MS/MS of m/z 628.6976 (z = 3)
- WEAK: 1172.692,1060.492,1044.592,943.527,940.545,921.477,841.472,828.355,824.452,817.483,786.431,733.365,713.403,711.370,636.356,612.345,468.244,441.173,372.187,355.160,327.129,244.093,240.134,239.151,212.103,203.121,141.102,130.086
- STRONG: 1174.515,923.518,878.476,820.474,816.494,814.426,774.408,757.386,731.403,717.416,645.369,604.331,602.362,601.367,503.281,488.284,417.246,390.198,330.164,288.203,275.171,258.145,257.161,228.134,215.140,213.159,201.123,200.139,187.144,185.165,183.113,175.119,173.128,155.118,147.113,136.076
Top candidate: NIQDKLKDIVITLDQK
Confidence: 99%
Competing matches: none found
Modified residues: none
Formula: C83H146N22O27
Backbone bonds with an ion: 9 of 15
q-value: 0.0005
From protein: VWFD domain-containing protein (DPMN_105036, A0A9D4H8U5)
Location: 1643-1658
Taxon: Dreissena polymorpha
Fragment assignments: y1-NH3 = 130.086, y1 = 147.113, a2 = 200.139, b2 = 228.134, y2-H2O = 257.161, y2-NH3 = 258.145, y2 = 275.171, int TLD = 330.164, y3-H2O = 372.187, y3 = 390.198, y4 = 503.281, y5 = 604.331, y6 = 717.416, y14-NH3²⁺ = 820.474, y9 = 1044.592, y10 = 1172.692

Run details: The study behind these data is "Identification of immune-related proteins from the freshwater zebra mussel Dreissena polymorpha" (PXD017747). Sample organism: Dreissena polymorpha. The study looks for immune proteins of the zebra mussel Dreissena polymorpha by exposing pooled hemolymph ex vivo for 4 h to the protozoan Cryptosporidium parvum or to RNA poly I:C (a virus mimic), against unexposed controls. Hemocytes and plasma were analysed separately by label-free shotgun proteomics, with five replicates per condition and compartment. Hemolymph centrifuged into hemocytes (Tri-reagent extraction) and plasma (acetone precipitation); short SDS-PAGE migration, single band, trypsin digestion; nanoLC C18 90 min gradient, Q Exactive HF data-dependent Top20, spectral counting. The peptides result from digestion with trypsin. Instrument used: Q Exactive HF.